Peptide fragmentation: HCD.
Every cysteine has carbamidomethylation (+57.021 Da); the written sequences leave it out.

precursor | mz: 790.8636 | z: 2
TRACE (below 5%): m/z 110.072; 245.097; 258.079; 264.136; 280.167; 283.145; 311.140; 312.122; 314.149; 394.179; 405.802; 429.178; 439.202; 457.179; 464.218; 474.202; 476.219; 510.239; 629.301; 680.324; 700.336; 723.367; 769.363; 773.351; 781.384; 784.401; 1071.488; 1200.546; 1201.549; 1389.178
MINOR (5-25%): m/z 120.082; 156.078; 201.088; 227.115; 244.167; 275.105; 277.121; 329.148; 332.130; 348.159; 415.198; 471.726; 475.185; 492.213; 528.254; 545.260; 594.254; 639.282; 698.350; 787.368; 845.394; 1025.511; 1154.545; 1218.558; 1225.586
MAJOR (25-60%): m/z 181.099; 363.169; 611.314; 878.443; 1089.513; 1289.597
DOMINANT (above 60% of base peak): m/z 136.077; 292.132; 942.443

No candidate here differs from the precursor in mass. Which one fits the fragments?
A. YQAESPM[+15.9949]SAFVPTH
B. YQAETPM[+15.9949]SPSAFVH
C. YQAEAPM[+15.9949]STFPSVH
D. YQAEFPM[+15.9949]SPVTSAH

D, i.e. YQAEFPM[+15.9949]SPVTSAH. Compare the matched b and y ions: 8 for A, 8 for B, 8 for C and 17 for D.

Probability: 99%
Peak identities:
110.07,Imm-H
120.08,Imm-F
136.08,Imm-Y
156.08,y(1)
201.09,AE internal
227.12,y(2)
245.10,PM[+15.9949] internal
264.14,a(2)
275.11,b(2)-NH3
277.12,EF internal
292.13,b(2)
311.14,QAE-H2O internal
314.15,y(3)
329.15,QAE internal
332.13,PM[+15.9949]S internal
348.16,AEF internal
363.17,b(3)
415.20,y(4)
464.22,a(4)
471.73,y(9)(2+)
474.20,b(4)-H2O
475.19,b(4)-NH3
476.22,QAEF internal
492.21,b(4)
528.25,PM[+15.9949]SPV internal
545.26,y(10)(2+)
611.31,y(6)
629.30,PM[+15.9949]SPVT internal
639.28,b(5)
698.35,y(7)
845.39,y(8)
878.44,y(9)-CH4SO
942.44,y(9)
1025.51,y(10)-CH4SO
1089.51,y(10)
1200.55,y(11)-H2O
1201.55,y(11)-H2O iso1
1218.56,y(11)
1289.60,y(12)